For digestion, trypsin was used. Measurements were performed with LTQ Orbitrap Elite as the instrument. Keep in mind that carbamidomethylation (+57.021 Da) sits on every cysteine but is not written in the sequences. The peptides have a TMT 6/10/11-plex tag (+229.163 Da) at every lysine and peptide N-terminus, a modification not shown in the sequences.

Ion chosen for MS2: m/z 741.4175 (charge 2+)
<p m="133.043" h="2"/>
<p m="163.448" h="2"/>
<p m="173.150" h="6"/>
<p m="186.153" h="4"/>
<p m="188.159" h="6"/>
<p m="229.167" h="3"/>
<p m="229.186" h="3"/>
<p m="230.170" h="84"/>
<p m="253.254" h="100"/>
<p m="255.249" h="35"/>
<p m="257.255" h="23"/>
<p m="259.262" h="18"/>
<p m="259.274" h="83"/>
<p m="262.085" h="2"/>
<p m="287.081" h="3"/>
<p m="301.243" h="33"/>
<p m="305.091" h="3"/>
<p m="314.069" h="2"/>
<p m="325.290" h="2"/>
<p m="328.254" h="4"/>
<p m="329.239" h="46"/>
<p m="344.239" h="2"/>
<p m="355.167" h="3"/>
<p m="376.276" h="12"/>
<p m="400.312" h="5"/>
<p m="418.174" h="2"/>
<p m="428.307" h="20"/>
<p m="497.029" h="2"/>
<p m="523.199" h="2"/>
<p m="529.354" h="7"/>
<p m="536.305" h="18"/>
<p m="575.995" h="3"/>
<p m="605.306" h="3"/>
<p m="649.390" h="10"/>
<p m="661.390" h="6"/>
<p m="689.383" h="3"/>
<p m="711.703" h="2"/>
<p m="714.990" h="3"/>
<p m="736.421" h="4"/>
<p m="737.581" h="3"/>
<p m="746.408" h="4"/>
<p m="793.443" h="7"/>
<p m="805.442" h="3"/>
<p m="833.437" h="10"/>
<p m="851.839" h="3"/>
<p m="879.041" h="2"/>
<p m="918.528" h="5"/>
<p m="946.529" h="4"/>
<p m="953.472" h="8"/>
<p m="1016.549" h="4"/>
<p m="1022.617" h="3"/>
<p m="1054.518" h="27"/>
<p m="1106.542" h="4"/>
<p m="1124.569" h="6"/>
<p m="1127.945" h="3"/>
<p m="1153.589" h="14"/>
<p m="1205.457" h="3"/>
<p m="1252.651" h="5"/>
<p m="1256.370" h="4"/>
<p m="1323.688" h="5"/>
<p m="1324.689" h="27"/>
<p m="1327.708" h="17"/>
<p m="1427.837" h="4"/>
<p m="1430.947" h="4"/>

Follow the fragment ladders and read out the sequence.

In neutral form, the 2+ precursor at m/z 741.4175 has a mass of 1480.820 Da.

From the C-terminus, the y series, with water plus one proton (19.018) as its origin:
y1 376.276: +357.258 = K(+229.16)
y2 536.305: +160.029 = C(+57.02)
y3 649.390: +113.085 = L/I
y4 736.421: +87.031 = S
y5 793.443: +57.022 = G
y6 953.472: +160.029 = C(+57.02)
y7 1054.518: +101.046 = T
y8 1153.589: +99.071 = V
What is left from the last y ion to MH+: 328.24 = V with the terminal +229.16

Start at 1.007 (a proton) and follow the b series from the N-terminus:
b1 329.239: +328.232 = V with the terminal +229.16
b2 428.307: +99.068 = V
b3 529.354: +101.047 = T
b4 689.383: +160.029 = C(+57.02)
b5 746.408: +57.025 = G
b6 833.437: +87.029 = S
b7 946.529: +113.092 = L/I
b8 1106.542: +160.013 = C(+57.02)
Delta mass, final b ion to full peptide (MH+ minus water): 357.28 = K(+229.16)

The peptide comes out as VVTCGSLCK, calculated mass 1480.815 Da. Note that the steps do not separate L from I.

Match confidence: 0.99
Peak assignments: 133.04 imm C(cam) | 230.17 tag ion | 287.08 internal CGS-H2O | 301.24 a1 | 305.09 internal CGS | 329.24 b1 | 376.28 y1 | 400.31 a2 | 418.17 internal VTCG | 428.31 b2 | 529.35 b3 | 536.31 y2 | 649.39 y3 | 661.39 a4 | 689.38 b4 | 736.42 y4 | 746.41 b5 | 793.44 y5 | 805.44 a6 | 833.44 b6 | 918.53 a7 | 946.53 b7 | 953.47 y6 | 1054.52 y7 | 1106.54 b8 | 1153.59 y8